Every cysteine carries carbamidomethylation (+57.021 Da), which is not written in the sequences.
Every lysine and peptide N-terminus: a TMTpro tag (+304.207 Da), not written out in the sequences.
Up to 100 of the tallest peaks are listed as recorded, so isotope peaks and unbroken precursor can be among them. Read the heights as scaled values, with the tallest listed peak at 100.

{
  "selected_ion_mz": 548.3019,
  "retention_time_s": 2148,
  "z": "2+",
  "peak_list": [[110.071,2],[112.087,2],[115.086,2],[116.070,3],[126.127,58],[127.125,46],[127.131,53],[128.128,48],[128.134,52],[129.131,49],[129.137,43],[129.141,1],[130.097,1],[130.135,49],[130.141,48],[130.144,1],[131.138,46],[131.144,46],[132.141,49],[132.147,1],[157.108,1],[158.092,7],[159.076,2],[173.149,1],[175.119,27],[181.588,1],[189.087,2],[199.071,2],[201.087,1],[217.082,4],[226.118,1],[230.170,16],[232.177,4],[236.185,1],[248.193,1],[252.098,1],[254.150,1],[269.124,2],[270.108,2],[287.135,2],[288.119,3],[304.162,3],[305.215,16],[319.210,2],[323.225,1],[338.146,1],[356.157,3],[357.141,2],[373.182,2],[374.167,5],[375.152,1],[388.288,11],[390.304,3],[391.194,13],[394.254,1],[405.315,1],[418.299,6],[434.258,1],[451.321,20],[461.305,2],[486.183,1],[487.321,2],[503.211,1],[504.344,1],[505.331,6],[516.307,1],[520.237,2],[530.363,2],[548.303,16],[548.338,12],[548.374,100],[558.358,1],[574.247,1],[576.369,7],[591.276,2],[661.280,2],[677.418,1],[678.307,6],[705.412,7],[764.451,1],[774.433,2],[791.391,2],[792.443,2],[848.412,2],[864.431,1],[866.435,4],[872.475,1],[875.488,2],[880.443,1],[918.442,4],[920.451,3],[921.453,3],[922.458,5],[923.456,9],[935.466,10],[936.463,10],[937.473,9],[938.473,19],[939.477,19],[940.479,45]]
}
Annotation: 126.127 [reporter], 127.131 [reporter], 128.134 [reporter], 130.135 [reporter], 132.141 [reporter], 129.131 [reporter], 130.141 [reporter], 128.128 [reporter], 131.138 [reporter], 131.144 [reporter], 127.125 [reporter], 129.137 [reporter], 175.119 [y1], 548.303 [prec^2], 305.215 [intact tag], 391.194 [y3], 705.412 [b4], 158.092 [y1-NH3], 576.369 [b3], 418.299 [b1], 505.331 [b2], 678.307 [y6], 374.167 [y3-NH3], 390.304 [a1], 304.162 [y2], 288.119 [int(SAE)], 792.443 [b5], 661.280 [y6-NH3], 591.276 [y5], 287.135 [y2-NH3], 112.087 [R-NH3 immonium], 487.321 [b2-H2O], 520.237 [y4], 774.433 [b5-H2O], 270.108 [int(SAE-H2O)], 373.182 [y3-H2O], 375.152 [int(SAES)], 503.211 [y4-NH3], 132.147 [reporter], 558.358 [b3-H2O], 677.418 [a4], 130.144 [reporter], 764.451 [a5], 157.108 [y1-H2O], 574.247 [y5-NH3], 129.141 [reporter]
Putative IDs:
1) LSAESER	0.99
Theoretical neutral mass: 1094.5892 Da | Precursor error: +0.0 ppm | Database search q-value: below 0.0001 | Species: Mus musculus | Observed mass: 1094.589 Da

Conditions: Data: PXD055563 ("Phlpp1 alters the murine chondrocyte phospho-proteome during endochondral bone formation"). Organism of origin: Mus musculus. Sample details: material: chondrocytes; extract: total protein (unenriched); fraction: 06. Proteins were digested with trypsin. Spectra were acquired on Orbitrap Fusion Lumos.